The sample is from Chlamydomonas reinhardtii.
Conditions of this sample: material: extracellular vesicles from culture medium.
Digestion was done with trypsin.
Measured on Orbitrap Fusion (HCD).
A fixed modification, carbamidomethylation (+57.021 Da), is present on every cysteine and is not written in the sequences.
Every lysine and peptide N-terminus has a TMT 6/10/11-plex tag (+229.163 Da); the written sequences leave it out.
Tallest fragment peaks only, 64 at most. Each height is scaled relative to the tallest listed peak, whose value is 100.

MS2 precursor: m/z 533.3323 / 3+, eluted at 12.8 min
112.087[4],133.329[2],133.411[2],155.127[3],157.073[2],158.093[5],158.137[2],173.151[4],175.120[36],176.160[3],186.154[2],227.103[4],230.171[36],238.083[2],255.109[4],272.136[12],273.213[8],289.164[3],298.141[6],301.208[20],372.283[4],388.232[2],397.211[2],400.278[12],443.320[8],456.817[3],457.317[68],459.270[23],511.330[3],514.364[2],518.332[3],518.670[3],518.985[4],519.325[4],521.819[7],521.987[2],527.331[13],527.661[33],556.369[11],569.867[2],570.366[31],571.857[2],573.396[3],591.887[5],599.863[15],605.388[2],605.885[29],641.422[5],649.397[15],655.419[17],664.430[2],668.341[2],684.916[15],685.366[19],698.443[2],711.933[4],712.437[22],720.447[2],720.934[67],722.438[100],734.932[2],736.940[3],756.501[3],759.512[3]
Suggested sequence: AVGVKPEAVNR
Confidence: 99%
Modifications: only the fixed ones
Chemical formula: C65[13C]8H126N18[15N]2O19
Share of listed intensity explained: 62%
Backbone bonds with an ion: 8 of 10
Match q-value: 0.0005
From protein: Uncharacterized protein (CHLRE_13g562850v5, A8HR79)
Species: Chlamydomonas reinhardtii
Neutral mass: 1596.975 Da
Order taken from the database: G3-V4, P6-E7
Peak assignments:
- b(5)++, 457.317
- whole tag, 230.171
- y(1), 175.120
- precursor-NH3+++, 527.661
- b(7)++, 570.366
- b(8)++, 605.885
- y(4), 459.270
- b(10)++, 712.437
- b(1), 301.208
- y(6), 685.366
- b(9)++, 655.419
- y(9)++, 599.863
- y(10)++, 649.397
- precursor-H2O+++, 527.331
- b(2), 400.278
- y(2)-NH3, 272.136
- b(4), 556.369
- a(1), 273.213
- y(7)++, 521.819
- int. PEA, 298.141
- y(1)-NH3, 158.093
- int. PE, 227.103
- immonium R-NH3, 112.087
- a(2), 372.283
- y(2), 289.164
- y(6)-NH3, 668.341
- y(3), 388.232
- int. PEAV, 397.211